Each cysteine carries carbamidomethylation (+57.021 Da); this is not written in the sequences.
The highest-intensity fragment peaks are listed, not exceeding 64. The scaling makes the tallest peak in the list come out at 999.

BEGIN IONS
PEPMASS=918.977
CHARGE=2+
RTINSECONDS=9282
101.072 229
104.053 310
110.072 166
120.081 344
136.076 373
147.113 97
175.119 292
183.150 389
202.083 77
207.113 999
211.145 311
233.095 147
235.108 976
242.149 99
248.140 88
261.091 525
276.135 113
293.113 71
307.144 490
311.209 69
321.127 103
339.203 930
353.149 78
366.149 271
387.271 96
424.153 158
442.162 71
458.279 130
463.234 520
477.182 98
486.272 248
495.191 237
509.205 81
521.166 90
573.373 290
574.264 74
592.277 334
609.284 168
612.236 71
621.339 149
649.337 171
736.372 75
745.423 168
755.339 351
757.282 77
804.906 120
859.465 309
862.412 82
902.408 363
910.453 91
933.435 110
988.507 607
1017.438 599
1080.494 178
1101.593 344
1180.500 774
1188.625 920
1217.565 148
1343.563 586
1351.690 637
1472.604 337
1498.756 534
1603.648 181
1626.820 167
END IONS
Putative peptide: PLQFYSIENGDSVLVR
Est. probability: 99%
PTMs: none
Theoretical neutral mass: 1835.9418 Da
Share of listed intensity explained: 45%
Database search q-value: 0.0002
Protein: Tubulin-specific chaperone E (TBCE, A0A8V0Y246)
Position in protein: 512-527
Protein's organism: Gallus gallus
Observed mass: 1835.939 Da
Order not shown by the fragments: P1-L2, G10-D11, S12-V13, L14-V15
Fragment matches: 101.072 is Imm-Q; 120.081 is Imm-F; 136.076 is Imm-Y; 175.119 is y(1); 183.150 is a(2); 211.145 is b(2); 242.149 is internal LQ; 248.140 is internal QF-CO; 276.135 is internal QF; 311.209 is a(3); 339.203 is b(3); 387.271 is y(3); 458.279 is a(4); 486.272 is b(4); 573.373 is y(5); 621.339 is a(5); 649.337 is b(5); 736.372 is b(6); 745.423 is y(7); 804.906 is y(14)-H2O^2; 859.465 is y(8); 988.507 is y(9); 1101.593 is y(10); 1188.625 is y(11); 1351.690 is y(12); 1498.756 is y(13); 1626.820 is y(14)

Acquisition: Proteins were cut into peptides with trypsin. Instrument: Q Exactive (fragmentation by HCD).